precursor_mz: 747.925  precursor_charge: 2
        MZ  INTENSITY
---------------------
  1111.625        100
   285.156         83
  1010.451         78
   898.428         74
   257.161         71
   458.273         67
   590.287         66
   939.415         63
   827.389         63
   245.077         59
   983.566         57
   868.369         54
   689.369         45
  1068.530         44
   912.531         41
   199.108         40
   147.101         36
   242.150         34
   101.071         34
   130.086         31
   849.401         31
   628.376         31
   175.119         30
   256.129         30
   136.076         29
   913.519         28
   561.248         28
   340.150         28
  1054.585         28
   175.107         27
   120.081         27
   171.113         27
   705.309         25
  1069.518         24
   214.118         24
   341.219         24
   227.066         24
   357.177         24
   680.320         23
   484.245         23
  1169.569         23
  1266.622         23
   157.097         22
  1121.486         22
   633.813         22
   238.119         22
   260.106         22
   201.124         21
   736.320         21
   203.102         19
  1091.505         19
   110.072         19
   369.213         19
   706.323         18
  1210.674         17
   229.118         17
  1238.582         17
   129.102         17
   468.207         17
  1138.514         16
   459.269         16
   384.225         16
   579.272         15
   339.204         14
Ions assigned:
y(12)+: 1111.625
b(4)+: 285.156
a(4)+: 257.161
y(4)+: 458.273
y(10)+: 983.566
y(9)+: 912.531
y(6)+: 628.376
y(1)+: 175.119
b(3)+: 214.118
b(2)+: 157.097
a(2)+: 129.102
b(5)+: 384.225
Ranked matches:
  VGGAVGAAGNIGLPVSR - 0.99
Matched intensity: 26%; Cleavages seen: 9 of 16; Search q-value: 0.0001; Protein match: Cyclic nucleotide-binding domain-containing protein (CHLRE_01g069837v5, A0A2K3E8I9); Position in protein: 1053-1069; Neutral mass: 1493.835 Da
Probable co-eluting peptide: LDPTGLAFTTESSR [z=2] - b(2)+ 229.118, y(5)+ 579.272, y(6)+ 680.320, y(7)+ 827.389, y(8)+ 898.428, y(10)+ 1068.530

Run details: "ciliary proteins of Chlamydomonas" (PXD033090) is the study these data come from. Material from Chlamydomonas reinhardtii was analysed. Conditions of this sample: strain: 21gr (CC-1690, mt+); genotype: wild type; material: cilia. The protein sample was treated with trypsin for digestion. The mass spectrometer used was Q Exactive HF, with HCD as the fragmentation method.